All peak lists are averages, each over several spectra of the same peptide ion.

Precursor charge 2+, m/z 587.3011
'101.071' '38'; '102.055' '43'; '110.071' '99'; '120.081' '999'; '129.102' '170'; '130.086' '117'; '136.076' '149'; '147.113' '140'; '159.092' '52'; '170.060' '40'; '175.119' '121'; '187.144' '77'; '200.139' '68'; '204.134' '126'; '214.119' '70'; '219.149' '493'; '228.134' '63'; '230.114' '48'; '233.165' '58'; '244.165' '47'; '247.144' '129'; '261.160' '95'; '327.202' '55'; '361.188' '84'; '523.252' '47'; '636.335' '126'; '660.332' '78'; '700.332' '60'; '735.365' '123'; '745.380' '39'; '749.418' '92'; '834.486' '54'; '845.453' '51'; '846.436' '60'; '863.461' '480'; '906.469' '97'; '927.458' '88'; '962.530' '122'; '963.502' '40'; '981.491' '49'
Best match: FVNILM[Oxidation]VDGK with a sodium ion in place of a proton (+21.982 Da) (unlocalised) - very high, 99%
Source protein: Small ribosomal subunit protein uS7 (rpsG, P02359) | Position in protein: 26-35 | Organism: Escherichia coli
Peak assignments: 120.081: imm. F | 129.102: y1-H2O | 130.086: y1-NH3 | 147.113: y1 | 200.139: internal NI-CO | 204.134: y2 | 214.119: internal VN | 219.149: a2 | 228.134: internal NI | 247.144: b2 | 327.202: internal VNI | 361.188: b3 | 523.252: y5-CH4SO | 636.335: y6-CH4SO | 700.332: y6 | 749.418: y7-CH4SO | 863.461: y8-CH4SO | 906.469: b8-CH4SO | 927.458: y8 | 962.530: y9-CH4SO | 963.502: b9-CH4SO

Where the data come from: The sample was prepared from Escherichia coli. Note that fragmentation was by HCD.